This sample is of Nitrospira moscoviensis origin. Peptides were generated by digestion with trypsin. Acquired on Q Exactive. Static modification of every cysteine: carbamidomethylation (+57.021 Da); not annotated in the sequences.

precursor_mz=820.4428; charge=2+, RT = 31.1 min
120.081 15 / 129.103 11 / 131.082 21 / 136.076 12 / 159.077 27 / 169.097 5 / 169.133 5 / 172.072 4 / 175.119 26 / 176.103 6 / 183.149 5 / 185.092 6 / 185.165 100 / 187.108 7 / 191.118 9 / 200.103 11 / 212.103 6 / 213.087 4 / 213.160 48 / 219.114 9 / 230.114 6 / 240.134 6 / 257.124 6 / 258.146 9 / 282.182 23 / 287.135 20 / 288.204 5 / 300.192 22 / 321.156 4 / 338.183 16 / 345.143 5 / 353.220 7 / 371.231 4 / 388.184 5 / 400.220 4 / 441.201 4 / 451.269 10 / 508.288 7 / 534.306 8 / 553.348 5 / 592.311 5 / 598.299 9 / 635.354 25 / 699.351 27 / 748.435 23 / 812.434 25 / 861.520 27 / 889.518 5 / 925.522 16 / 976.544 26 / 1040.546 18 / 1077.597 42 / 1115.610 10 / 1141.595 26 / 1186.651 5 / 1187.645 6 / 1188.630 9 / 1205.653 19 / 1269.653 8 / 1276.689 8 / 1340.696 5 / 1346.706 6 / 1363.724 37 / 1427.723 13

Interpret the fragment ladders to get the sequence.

Given a precursor m/z of 820.4428 and a charge of 2+, the neutral mass equals 1638.871 Da.

y ions: C-terminus first, starting mass water plus a proton (19.018):
y1 175.119: +156.101 = R
y2 338.183: +163.064 = Y
y3 451.269: +113.086 = L/I
y4 598.299: +147.030 = M(+15.99)
y5 699.351: +101.052 = T
y6 812.434: +113.083 = L/I
y7 925.522: +113.088 = L/I
y8 1040.546: +115.024 = D
y9 1141.595: +101.049 = T
y10 1269.653: +128.058 = Q
y11 1340.696: +71.043 = A
y12 1427.723: +87.027 = S
Gap from the last y ion to MH+: 212.16 = possibly L/I + V

The b ladder begins at 1.007 (a proton) and is read from the N-terminus:
b2 213.160: +212.153 = possibly L/I + V
b3 300.192: +87.032 = S
b4 371.231: +71.039 = A

These steps get as far as {212.153}SAQTDLLTM[Oxidation]LYR, leaving the gaps open. L is written for L/I.

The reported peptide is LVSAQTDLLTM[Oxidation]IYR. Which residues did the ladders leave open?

LV weighs 212.152, for the gap of 212.153.
Its calculated mass is 1638.865 Da, and the precursor gives 1638.871.

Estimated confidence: very strong, 99%
Ions assigned:
ion	m/z
y1	175.119
y2	338.183
y3	451.269
y4	598.299
y5	699.351
y6	812.434
y7	925.522
y8	1040.546
y9	1141.595
y10	1269.653
y11	1340.696
y12	1427.723
b2	213.160
b3	300.192
b4	371.231
y2-NH3	321.156
y4-CH4SO	534.306
y5-CH4SO	635.354
y6-CH4SO	748.435
y7-CH4SO	861.520
y8-CH4SO	976.544
y9-CH4SO	1077.597
y10-CH4SO	1205.653
y11-CH4SO	1276.689
y12-CH4SO	1363.724
b3-H2O	282.182
b4-H2O	353.220
a2	185.165
int(SA-CO)	131.082
int(SA)	159.077
int(VS-H2O)	169.097
int(VS)	187.108
int(AQ)	200.103
int(QT-H2O)	212.103
int(QT)	230.114
int(VSA-H2O)	240.134
int(VSA)	258.146
int(SAQ)	287.135
int(QTD)	345.143
int(SAQT)	388.184
immonium Y	136.076